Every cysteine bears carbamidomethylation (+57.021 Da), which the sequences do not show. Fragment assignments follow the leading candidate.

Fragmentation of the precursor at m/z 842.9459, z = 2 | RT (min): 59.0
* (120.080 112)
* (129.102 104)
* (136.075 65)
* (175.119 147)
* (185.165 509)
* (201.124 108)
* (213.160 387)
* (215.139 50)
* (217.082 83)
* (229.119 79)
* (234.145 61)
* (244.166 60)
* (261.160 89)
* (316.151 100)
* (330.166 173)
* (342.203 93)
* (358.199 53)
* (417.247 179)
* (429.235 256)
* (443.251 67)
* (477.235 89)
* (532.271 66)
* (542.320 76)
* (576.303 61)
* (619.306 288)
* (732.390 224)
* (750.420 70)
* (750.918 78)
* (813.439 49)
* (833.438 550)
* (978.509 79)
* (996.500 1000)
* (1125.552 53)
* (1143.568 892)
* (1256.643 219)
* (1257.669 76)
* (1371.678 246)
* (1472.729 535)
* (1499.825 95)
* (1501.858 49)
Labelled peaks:
| m/z | ion |
|---|---|
| 175.119 | y1 |
| 417.247 | y3 |
| 532.271 | y4 |
| 619.306 | y5 |
| 732.390 | y6 |
| 833.438 | y7 |
| 996.500 | y8 |
| 1143.568 | y9 |
| 1256.643 | y10 |
| 1371.678 | y11 |
| 1472.729 | y12 |
| 213.160 | b2 |
| 429.235 | b4 |
| 542.320 | b5 |
| 1125.552 | y9-H2O |
| 185.165 | a2 |
| 201.124 | int(VT) |
| 215.139 | int(TI) |
| 217.082 | int(TD) |
| 229.119 | int(DL) |
| 261.160 | int(LF) |
| 316.151 | int(VTD) |
| 330.166 | int(TDL) |
| 477.235 | int(TDLF) |
| 120.080 | immonium F |
| 136.075 | immonium Y |
Possible peptides:
1) IVTDLFYTISDIER | 99%
Modifications: none; Monoisotopic mass: 1683.8720 Da; Error: +3.1 ppm; Intensity explained: 87%; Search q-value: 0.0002; Neutral mass: 1683.877 Da; Residues whose order the peaks leave open: I1-V2, I12-E13

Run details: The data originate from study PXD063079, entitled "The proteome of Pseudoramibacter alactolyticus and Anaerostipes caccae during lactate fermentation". Species in the dataset: Anaerostipes caccae and Pseudoramibacter alactolyticus. Proteomics of the chain-elongating bacteria Pseudoramibacter alactolyticus and Anaerostipes caccae grown on lactate with added acetate. For P. alactolyticus, the effect of leaving out acetate on the soluble proteome was also tested by comparing cultures grown on lactate with and without acetate. The sample: material: cells; time: mid-exponential phase. The proteins underwent trypsin digestion. Instrument used: Q Exactive. Fragmentation used: HCD.